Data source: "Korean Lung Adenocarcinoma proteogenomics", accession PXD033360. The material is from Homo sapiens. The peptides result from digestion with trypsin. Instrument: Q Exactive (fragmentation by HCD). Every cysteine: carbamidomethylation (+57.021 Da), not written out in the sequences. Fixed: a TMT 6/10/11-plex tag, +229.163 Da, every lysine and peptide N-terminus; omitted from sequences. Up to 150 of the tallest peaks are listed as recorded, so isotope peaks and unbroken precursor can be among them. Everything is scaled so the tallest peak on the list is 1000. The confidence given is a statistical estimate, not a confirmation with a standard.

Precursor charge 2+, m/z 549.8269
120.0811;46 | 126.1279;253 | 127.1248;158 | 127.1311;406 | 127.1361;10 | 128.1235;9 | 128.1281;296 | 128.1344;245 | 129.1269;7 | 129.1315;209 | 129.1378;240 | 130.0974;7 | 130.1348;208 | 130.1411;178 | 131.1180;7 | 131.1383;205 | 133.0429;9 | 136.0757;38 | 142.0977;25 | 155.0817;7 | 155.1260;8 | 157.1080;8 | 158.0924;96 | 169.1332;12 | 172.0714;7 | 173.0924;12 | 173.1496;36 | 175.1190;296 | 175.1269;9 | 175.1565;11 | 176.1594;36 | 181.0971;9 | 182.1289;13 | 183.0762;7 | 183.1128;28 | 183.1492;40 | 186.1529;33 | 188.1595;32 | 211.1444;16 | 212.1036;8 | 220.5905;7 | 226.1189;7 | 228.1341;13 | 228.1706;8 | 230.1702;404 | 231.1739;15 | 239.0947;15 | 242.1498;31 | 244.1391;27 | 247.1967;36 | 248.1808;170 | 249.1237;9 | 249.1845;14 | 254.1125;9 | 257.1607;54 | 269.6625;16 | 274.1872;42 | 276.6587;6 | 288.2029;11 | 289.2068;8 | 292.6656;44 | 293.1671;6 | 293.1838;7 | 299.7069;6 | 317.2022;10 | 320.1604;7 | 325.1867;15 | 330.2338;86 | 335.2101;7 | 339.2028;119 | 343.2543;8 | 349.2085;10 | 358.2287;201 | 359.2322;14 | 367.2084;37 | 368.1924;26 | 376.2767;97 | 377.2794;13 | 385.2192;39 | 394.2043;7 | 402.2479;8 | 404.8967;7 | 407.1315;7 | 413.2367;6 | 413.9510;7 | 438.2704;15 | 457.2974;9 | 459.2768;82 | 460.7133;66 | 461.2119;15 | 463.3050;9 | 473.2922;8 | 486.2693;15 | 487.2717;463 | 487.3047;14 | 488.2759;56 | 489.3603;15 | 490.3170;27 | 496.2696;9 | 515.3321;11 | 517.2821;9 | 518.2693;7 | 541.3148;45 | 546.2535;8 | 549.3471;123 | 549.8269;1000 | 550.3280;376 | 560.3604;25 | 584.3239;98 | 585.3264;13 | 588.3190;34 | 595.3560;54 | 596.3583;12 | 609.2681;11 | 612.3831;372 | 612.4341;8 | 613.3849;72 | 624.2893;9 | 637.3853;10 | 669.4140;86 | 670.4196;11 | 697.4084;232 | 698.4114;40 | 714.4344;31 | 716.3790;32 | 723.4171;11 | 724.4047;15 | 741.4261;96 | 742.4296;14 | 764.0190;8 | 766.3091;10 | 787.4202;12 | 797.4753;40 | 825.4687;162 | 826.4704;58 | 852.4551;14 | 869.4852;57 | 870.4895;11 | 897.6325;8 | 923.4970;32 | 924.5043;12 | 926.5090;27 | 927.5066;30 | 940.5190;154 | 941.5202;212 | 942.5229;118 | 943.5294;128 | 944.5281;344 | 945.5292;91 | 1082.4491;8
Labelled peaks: 175.1190 (y1) | 274.1872 (y2) | 402.2479 (y3) | 515.3321 (y4) | 612.3831 (y5) | 741.4261 (y6) | 358.2287 (b1) | 487.2717 (b2) | 584.3239 (b3) | 697.4084 (b4) | 825.4687 (b5) | 157.1080 (y1-H2O) | 158.0924 (y1-NH3) | 257.1607 (y2-NH3) | 385.2192 (y3-NH3) | 595.3560 (y5-NH3) | 723.4171 (y6-H2O) | 724.4047 (y6-NH3) | 330.2338 (a1) | 459.2768 (a2) | 669.4140 (a4) | 797.4753 (a5) | 541.3148 (precursor-NH3++) | 549.8269 (precursor++) | 183.1492 (int PL-CO) | 211.1444 (int PL) | 228.1341 (int QV) | 242.1498 (int LQ) | 339.2028 (int PLQ) | 438.2704 (int PLQV) | 230.1702 (intact tag) | 126.1279 (reporter) | 127.1248 (reporter) | 127.1311 (reporter) | 127.1361 (reporter) | 128.1235 (reporter) | 128.1281 (reporter) | 128.1344 (reporter) | 129.1269 (reporter) | 129.1315 (reporter) | 129.1378 (reporter) | 130.1348 (reporter) | 130.1411 (reporter) | 131.1383 (reporter) | 231.1739 (intact tag M+1) | 359.2322 (b1 M+1) | 488.2759 (b2 M+1) | 550.3280 (precursor++ M+1) | 585.3264 (b3 M+1) | 596.3583 (y5-NH3 M+1) | 613.3849 (y5 M+1) | 670.4196 (a4 M+1) | 698.4114 (b4 M+1) | 742.4296 (y6 M+1) | 826.4704 (b5 M+1)
Assignment: QEPLQVR - confident, 99%
Calculated mass: 1097.6396 Da; Mass error: -0.3 ppm; Explained intensity: 72%; Cleavages seen: 6 of 6; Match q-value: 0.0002; Protein: Proton-coupled zinc antiporter SLC30A9, mitochondrial (SLC30A9, Q6PML9); Position in protein: 105-111; Organism: Homo sapiens; Order taken from the database: none